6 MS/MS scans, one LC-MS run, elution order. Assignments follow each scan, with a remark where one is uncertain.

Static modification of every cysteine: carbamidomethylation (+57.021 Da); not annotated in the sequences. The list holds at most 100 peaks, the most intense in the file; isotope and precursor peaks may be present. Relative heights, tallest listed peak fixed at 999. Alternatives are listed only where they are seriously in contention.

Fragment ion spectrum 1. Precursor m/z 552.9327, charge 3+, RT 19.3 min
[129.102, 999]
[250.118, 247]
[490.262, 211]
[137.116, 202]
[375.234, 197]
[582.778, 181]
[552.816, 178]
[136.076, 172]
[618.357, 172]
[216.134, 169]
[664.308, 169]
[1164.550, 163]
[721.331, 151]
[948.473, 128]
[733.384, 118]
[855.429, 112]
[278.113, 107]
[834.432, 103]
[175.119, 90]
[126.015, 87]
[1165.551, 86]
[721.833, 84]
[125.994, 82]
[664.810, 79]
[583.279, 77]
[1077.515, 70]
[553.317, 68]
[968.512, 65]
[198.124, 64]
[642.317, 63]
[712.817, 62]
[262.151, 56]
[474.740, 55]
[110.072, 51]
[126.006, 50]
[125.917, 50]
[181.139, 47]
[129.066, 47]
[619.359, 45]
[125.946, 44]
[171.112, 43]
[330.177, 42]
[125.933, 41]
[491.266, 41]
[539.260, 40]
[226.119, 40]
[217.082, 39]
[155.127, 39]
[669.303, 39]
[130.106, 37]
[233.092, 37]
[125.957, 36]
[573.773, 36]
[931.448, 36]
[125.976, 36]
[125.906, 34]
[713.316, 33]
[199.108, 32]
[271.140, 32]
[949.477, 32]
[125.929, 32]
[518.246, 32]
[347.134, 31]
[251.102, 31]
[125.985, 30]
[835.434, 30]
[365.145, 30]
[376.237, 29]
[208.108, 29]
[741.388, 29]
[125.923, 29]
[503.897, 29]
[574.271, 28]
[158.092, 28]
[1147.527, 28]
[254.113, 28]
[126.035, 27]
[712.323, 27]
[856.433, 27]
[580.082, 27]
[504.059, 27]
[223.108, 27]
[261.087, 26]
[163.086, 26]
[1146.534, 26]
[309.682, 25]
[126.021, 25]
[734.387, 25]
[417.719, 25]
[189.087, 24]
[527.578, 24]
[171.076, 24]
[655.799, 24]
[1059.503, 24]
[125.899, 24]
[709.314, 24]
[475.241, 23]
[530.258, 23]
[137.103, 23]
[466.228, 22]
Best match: SKNYSENTDKDLSR, probability 99%
Error: +0.7 ppm; Explained intensity: 57%; From protein: PHD finger protein 20 (PHF20, Q9BVI0); Residues: 312-325; Order not shown by the fragments: S1-K2
Peaks accounted for: [(175.119, "y1+"), (262.151, "y2+"), (375.234, "y3+"), (490.262, "y4+"), (618.357, "y5+"), (309.682, "y5++"), (733.384, "y6+"), (834.432, "y7+"), (417.719, "y7++"), (948.473, "y8+"), (474.740, "y8++"), (1077.515, "y9+"), (539.260, "y9++"), (1164.550, "y10+"), (582.778, "y10++"), (664.308, "y11++"), (721.331, "y12++"), (216.134, "b2+"), (330.177, "b3+"), (709.314, "b6+"), (158.092, "y1-NH3+"), (931.448, "y8-NH3+"), (466.228, "y8-NH3++"), (1059.503, "y9-H2O+"), (530.258, "y9-H2O++"), (1146.534, "y10-H2O+"), (1147.527, "y10-NH3+"), (573.773, "y10-H2O++"), (655.799, "y11-NH3++"), (712.323, "y12-H2O++"), (712.817, "y12-NH3++"), (198.124, "b2-H2O+"), (199.108, "b2-NH3+"), (189.087, "internal SE-CO"), (217.082, "internal SE"), (223.108, "internal YS-CO"), (233.092, "internal YS-H2O"), (250.118, "internal NY-CO"), (251.102, "internal YS"), (278.113, "internal NY"), (347.134, "internal NYS-H2O"), (365.145, "internal NYS"), (136.076, "Y immonium"), (376.237, "y3+ isotope"), (475.241, "y8++ isotope"), (491.266, "y4+ isotope"), (574.271, "y10-H2O++ isotope"), (583.279, "y10++ isotope"), (619.359, "y5+ isotope"), (664.810, "y11++ isotope"), (713.316, "y12-NH3++ isotope"), (721.833, "y12++ isotope"), (734.387, "y6+ isotope"), (835.434, "y7+ isotope"), (949.477, "y8+ isotope"), (1165.551, "y10+ isotope")]

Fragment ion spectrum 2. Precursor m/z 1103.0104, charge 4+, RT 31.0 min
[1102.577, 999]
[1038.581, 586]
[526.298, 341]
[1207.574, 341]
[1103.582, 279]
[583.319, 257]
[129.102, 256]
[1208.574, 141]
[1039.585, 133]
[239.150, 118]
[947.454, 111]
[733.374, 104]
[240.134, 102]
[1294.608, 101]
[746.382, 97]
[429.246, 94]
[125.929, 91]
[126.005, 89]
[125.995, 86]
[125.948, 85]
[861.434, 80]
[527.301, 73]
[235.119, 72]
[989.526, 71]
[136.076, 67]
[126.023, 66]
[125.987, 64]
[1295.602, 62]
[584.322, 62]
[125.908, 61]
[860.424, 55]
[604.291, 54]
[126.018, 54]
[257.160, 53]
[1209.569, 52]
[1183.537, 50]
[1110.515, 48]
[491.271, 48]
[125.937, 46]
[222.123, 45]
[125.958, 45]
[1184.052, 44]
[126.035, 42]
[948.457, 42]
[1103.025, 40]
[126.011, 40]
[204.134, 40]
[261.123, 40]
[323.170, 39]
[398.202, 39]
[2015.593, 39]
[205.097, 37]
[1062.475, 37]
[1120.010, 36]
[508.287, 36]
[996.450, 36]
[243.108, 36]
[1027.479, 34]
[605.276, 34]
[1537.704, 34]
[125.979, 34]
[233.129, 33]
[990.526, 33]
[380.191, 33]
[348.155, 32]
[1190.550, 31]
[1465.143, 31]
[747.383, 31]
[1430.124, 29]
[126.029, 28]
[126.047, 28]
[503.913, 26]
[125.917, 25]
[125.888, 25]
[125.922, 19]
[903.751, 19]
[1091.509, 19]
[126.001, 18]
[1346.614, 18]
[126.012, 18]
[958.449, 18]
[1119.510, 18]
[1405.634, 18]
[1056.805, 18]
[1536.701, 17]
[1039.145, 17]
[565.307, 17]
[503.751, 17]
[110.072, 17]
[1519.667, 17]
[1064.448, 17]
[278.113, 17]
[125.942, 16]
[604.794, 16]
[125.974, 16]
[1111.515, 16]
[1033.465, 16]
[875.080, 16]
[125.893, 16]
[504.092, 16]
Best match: KQPHGGQQKPSYGSGYQSHQGQQQSYNQSPYSNYGPPQGK as its M+1 isotope, probability 80%
Peaks accounted for: [(204.134, "y2+"), (429.246, "y4+"), (526.298, "y5+"), (583.319, "y6+"), (746.382, "y7+"), (860.424, "y8+"), (947.454, "y9+"), (1110.515, "y10+"), (1207.574, "y11+"), (604.291, "y11++"), (1294.608, "y12+"), (1536.701, "y14+"), (257.160, "b2+"), (491.271, "b4+"), (733.374, "b7+"), (861.434, "b8+"), (989.526, "b9+"), (903.751, "b25+++"), (129.102, "y1-H2O+"), (1190.550, "y11-NH3+"), (1405.634, "y13-NH3+"), (1519.667, "y14-NH3+"), (239.150, "b2-H2O+"), (240.134, "b2-NH3+"), (1346.614, "b25-NH3++"), (233.129, "internal PY-CO"), (235.119, "internal PH"), (243.108, "internal NQ"), (261.123, "internal PY"), (278.113, "internal YN"), (323.170, "internal PPQ"), (348.155, "internal PSY"), (380.191, "internal GPPQ"), (605.276, "internal PHGGQQ"), (110.072, "H immonium"), (136.076, "Y immonium"), (527.301, "y5+ isotope"), (584.322, "y6+ isotope"), (604.794, "y11++ isotope"), (747.383, "y7+ isotope"), (948.457, "y9+ isotope"), (990.526, "b9+ isotope"), (1111.515, "y10+ isotope"), (1208.574, "y11+ isotope"), (1209.569, "y11+ 2nd isotope"), (1295.602, "y12+ isotope"), (1537.704, "y14+ isotope")]

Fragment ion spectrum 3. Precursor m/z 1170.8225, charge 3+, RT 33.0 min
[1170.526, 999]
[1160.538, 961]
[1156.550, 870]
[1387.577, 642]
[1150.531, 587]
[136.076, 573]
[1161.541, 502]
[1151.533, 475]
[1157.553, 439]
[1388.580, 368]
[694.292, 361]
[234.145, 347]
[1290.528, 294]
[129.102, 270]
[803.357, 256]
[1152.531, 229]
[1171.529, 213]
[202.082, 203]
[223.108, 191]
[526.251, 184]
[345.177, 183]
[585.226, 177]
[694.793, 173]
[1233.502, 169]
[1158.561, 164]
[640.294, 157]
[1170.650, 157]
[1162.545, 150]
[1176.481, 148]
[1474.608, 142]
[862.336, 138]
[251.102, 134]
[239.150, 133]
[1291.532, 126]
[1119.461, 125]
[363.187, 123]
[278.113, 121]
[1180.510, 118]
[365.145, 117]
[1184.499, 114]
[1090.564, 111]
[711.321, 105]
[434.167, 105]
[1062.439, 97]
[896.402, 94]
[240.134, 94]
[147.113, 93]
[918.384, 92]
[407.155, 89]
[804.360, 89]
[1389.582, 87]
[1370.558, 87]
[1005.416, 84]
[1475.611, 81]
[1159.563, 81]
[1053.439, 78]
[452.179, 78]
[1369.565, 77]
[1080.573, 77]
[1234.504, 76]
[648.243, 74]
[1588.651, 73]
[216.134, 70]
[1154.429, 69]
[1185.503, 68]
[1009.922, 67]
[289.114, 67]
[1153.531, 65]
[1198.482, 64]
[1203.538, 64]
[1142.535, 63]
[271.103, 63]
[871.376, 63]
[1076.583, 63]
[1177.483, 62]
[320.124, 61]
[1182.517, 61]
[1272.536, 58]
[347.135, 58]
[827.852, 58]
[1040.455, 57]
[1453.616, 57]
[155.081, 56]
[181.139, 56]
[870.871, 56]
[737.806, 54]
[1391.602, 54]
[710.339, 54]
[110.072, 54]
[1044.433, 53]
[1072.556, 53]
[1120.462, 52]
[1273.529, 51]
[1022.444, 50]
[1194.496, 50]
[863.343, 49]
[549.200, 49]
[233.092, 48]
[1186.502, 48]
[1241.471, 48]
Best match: QKGYNHGQGSYSYSNSYNSPGGGGGSDYNYESK as its M+1 isotope, probability 85%
Explained intensity: 51%; From protein: Interleukin enhancer-binding factor 3 (ILF3, Q12906); Residues: 774-806; Order not shown by the fragments: Q1-Y17
Peaks accounted for: [(147.113, "y1+"), (234.145, "y2+"), (363.187, "y3+"), (526.251, "y4+"), (640.294, "y5+"), (803.357, "y6+"), (918.384, "y7+"), (1005.416, "y8+"), (1062.439, "y9+"), (1119.461, "y10+"), (1176.481, "y11+"), (1233.502, "y12+"), (1290.528, "y13+"), (1387.577, "y14+"), (694.292, "y14++"), (1474.608, "y15+"), (737.806, "y15++"), (1588.651, "y16+"), (129.102, "y1-H2O+"), (216.134, "y2-H2O+"), (345.177, "y3-H2O+"), (1044.433, "y9-H2O+"), (1369.565, "y14-H2O+"), (1370.558, "y14-NH3+"), (239.150, "b2-H2O+"), (240.134, "b2-NH3+"), (710.339, "b6-H2O+"), (711.321, "b6-NH3+"), (896.402, "b8-NH3+"), (1040.455, "b10-NH3+"), (1453.616, "b13-NH3+"), (827.852, "b15-NH3++"), (870.871, "b16-H2O++"), (1009.922, "b18-NH3++"), (1053.439, "b19-NH3++"), (155.081, "internal PG"), (202.082, "internal SN"), (223.108, "internal SY-CO"), (233.092, "internal SY-H2O"), (251.102, "internal SY"), (271.103, "internal SNS-H2O"), (278.113, "internal YN"), (289.114, "internal SNS"), (347.135, "internal YSN-H2O"), (365.145, "internal YSN"), (407.155, "internal NYE"), (452.179, "internal SYSN"), (110.072, "H immonium"), (136.076, "Y immonium"), (694.793, "y14++ isotope"), (804.360, "y6+ isotope"), (871.376, "b16-H2O++ isotope"), (1120.462, "y10+ isotope"), (1177.483, "y11+ isotope"), (1234.504, "y12+ isotope"), (1291.532, "y13+ isotope"), (1388.580, "y14+ isotope"), (1389.582, "y14+ 2nd isotope"), (1475.611, "y15+ isotope")]

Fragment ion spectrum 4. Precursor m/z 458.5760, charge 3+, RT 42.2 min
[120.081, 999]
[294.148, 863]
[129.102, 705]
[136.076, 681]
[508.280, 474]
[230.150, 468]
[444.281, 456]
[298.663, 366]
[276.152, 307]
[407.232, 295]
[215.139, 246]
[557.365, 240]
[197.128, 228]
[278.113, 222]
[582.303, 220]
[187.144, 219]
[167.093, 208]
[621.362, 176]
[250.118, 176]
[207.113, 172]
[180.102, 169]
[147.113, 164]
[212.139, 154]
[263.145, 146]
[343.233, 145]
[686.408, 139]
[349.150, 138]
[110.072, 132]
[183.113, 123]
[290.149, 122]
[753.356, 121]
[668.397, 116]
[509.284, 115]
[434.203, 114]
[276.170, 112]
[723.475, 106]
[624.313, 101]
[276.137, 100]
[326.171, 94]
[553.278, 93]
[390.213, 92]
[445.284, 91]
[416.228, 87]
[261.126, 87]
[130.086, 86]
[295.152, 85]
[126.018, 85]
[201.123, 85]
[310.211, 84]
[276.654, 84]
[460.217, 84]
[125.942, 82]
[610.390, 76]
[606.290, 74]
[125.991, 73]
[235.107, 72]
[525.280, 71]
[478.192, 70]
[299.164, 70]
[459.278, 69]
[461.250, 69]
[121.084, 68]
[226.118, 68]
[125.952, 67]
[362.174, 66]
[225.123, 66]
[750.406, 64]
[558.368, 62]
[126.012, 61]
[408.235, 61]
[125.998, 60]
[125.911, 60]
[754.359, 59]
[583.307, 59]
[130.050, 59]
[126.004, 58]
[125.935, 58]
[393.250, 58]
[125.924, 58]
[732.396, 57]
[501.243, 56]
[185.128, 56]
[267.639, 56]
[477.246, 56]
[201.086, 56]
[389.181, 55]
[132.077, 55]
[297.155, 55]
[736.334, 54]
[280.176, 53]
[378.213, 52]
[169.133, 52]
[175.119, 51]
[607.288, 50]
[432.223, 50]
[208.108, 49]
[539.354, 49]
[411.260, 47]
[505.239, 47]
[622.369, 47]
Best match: FKNYAELTIM[Oxidation]K, probability 99%
Error: +0.1 ppm; Explained intensity: 54%; From protein: CLIP-associating protein 1 (CLASP1, Q7Z460); Residues: 1381-1391; Order not shown by the fragments: F1-K2
Peaks accounted for: [(147.113, "y1+"), (294.148, "y2+"), (407.232, "y3+"), (508.280, "y4+"), (621.362, "y5+"), (750.406, "y6+"), (276.170, "b2+"), (390.213, "b3+"), (553.278, "b4+"), (624.313, "b5+"), (753.356, "b6+"), (129.102, "y1-H2O+"), (130.086, "y1-NH3+"), (230.150, "y2-CH4SO+"), (276.137, "y2-H2O+"), (343.233, "y3-CH4SO+"), (444.281, "y4-CH4SO+"), (557.365, "y5-CH4SO+"), (686.408, "y6-CH4SO+"), (732.396, "y6-H2O+"), (736.334, "b6-NH3+"), (525.280, "a4+"), (349.150, "internal NYA"), (362.174, "internal TIM[Oxidation]"), (477.246, "internal KNYA"), (478.192, "internal NYAE"), (120.081, "F immonium"), (136.076, "Y immonium"), (121.084, "F immonium isotope"), (295.152, "y2+ isotope"), (408.235, "y3+ isotope"), (445.284, "y4-CH4SO+ isotope"), (509.284, "y4+ isotope"), (558.368, "y5-CH4SO+ isotope"), (622.369, "y5+ isotope"), (754.359, "b6+ isotope")]

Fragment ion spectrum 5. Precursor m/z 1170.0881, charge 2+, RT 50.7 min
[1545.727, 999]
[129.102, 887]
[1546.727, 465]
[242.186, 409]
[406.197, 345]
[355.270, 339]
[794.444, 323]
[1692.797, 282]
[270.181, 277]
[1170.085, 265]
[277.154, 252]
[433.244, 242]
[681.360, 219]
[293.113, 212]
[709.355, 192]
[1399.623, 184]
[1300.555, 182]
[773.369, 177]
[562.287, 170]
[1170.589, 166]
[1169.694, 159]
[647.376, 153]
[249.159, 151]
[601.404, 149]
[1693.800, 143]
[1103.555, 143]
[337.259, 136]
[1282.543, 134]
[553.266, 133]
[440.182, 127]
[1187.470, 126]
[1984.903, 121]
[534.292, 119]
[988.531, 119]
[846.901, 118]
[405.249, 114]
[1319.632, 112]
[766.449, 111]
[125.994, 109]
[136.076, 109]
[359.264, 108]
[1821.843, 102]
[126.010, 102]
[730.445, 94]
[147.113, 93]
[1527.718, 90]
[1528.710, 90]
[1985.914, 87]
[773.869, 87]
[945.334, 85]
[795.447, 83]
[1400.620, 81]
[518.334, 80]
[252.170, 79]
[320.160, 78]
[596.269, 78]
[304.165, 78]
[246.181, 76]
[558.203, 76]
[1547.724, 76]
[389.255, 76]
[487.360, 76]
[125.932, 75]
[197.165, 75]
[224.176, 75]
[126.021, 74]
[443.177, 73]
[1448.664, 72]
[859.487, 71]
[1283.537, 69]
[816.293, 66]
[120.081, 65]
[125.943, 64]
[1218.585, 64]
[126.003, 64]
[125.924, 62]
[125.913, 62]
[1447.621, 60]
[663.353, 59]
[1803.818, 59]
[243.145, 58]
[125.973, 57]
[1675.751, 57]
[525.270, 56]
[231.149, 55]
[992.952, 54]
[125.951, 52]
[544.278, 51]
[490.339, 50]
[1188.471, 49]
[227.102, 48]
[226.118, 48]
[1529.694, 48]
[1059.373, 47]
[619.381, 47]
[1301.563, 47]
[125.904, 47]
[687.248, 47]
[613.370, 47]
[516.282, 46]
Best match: IKIYEFPETDDEEENKLVK, probability 99%
Error: +1.5 ppm; Explained intensity: 69%; From protein: Septin-7 (SEPTIN7, Q16181); Residues: 220-238; Order not shown by the fragments: I1-K2
Peaks accounted for: [(147.113, "y1+"), (246.181, "y2+"), (359.264, "y3+"), (487.360, "y4+"), (601.404, "y5+"), (730.445, "y6+"), (859.487, "y7+"), (988.531, "y8+"), (1103.555, "y9+"), (1218.585, "y10+"), (1319.632, "y11+"), (1448.664, "y12+"), (1545.727, "y13+"), (773.369, "y13++"), (1692.797, "y14+"), (846.901, "y14++"), (1821.843, "y15+"), (1984.903, "y16+"), (992.952, "y16++"), (242.186, "b2+"), (355.270, "b3+"), (518.334, "b4+"), (647.376, "b5+"), (794.444, "b6+"), (129.102, "y1-H2O+"), (1527.718, "y13-H2O+"), (1803.818, "y15-H2O+"), (224.176, "b2-H2O+"), (337.259, "b3-H2O+"), (490.339, "a4+"), (619.381, "a5+"), (766.449, "a6+"), (1170.085, "parent++"), (227.102, "internal PE"), (243.145, "internal NK"), (249.159, "internal IY-CO"), (277.154, "internal IY"), (293.113, "internal YE"), (405.249, "internal KIY"), (406.197, "internal IYE"), (440.182, "internal YEF"), (443.177, "internal PETD"), (534.292, "internal KIYE"), (553.266, "internal IYEF"), (558.203, "internal PETDD"), (687.248, "internal PETDDE"), (120.081, "F immonium"), (136.076, "Y immonium"), (773.869, "y13++ isotope"), (795.447, "b6+ isotope"), (1170.589, "parent++ isotope"), (1528.710, "y13-H2O+ isotope"), (1546.727, "y13+ isotope"), (1547.724, "y13+ 2nd isotope"), (1693.800, "y14+ isotope"), (1985.914, "y16+ isotope")]

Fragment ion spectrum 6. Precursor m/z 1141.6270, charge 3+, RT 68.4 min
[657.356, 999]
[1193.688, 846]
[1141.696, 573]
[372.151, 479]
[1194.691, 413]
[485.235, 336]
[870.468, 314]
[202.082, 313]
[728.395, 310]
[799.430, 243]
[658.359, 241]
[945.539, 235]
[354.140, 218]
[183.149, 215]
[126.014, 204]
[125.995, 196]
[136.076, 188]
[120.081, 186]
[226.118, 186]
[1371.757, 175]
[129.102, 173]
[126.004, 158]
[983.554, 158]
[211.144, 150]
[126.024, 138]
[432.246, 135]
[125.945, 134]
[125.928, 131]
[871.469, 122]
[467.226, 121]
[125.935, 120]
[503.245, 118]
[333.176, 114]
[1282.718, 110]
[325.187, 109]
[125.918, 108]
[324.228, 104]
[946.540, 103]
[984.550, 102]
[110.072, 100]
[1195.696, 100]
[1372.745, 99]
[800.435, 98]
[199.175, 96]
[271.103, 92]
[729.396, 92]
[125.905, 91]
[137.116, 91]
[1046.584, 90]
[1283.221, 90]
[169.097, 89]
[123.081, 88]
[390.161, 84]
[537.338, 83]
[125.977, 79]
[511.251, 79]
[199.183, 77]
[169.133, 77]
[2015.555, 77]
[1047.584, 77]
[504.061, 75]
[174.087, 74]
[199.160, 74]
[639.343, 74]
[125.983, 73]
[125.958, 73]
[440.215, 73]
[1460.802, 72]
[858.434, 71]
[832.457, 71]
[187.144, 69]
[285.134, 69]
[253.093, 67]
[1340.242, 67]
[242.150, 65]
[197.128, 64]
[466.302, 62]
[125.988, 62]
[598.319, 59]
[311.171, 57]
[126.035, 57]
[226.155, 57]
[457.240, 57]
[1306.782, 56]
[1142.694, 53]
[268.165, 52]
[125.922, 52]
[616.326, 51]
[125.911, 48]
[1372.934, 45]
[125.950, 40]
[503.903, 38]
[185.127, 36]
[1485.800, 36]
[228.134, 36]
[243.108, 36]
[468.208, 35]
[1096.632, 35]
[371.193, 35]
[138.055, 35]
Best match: NSSTIIQNPVETPKKDYSLLPLLAAAPQVGEK as its M+1 isotope, probability 90%
Explained intensity: 62%; From protein: Coilin (COIL, P38432); Residues: 445-476; Order not shown by the fragments: N1-S2, S3-T4, Q7-N8, P9-L19, P27-Q28, G30-K32
Peaks accounted for: [(333.176, "y3+"), (432.246, "y4+"), (657.356, "y6+"), (728.395, "y7+"), (799.430, "y8+"), (870.468, "y9+"), (983.554, "y10+"), (1096.632, "y11+"), (1193.688, "y12+"), (1306.782, "y13+"), (1282.718, "y24++"), (202.082, "b2+"), (390.161, "b4+"), (503.245, "b5+"), (616.326, "b6+"), (858.434, "b8+"), (129.102, "y1-H2O+"), (639.343, "y6-H2O+"), (271.103, "b3-H2O+"), (372.151, "b4-H2O+"), (485.235, "b5-H2O+"), (598.319, "b6-H2O+"), (174.087, "a2+"), (169.097, "internal AP"), (169.133, "internal PV-CO"), (183.149, "internal LP-CO"), (185.127, "internal LA"), (197.128, "internal PV"), (211.144, "internal LP"), (226.118, "internal PQ"), (226.155, "internal PK"), (228.134, "internal QV"), (242.150, "internal IQ"), (243.108, "internal QN"), (311.171, "internal NPV"), (324.228, "internal LLP"), (325.187, "internal PQV"), (440.215, "internal NPVE"), (466.302, "internal PLLAA"), (511.251, "internal PQVGE"), (537.338, "internal PLLAAA"), (136.076, "Y immonium"), (658.359, "y6+ isotope"), (729.396, "y7+ isotope"), (800.435, "y8+ isotope"), (871.469, "y9+ isotope"), (984.550, "y10+ isotope"), (1194.691, "y12+ isotope"), (1195.696, "y12+ 2nd isotope"), (1283.221, "y24++ isotope")]

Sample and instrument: Species sampled: Homo sapiens. Conditions of this sample: strain: DG75; material: Burkitt lymphoma cells; extract: phosphotyrosine enrichment; method: Q Exactive LC-MS/MS. Enzyme: trypsin. MS2 fragmentation method: HCD.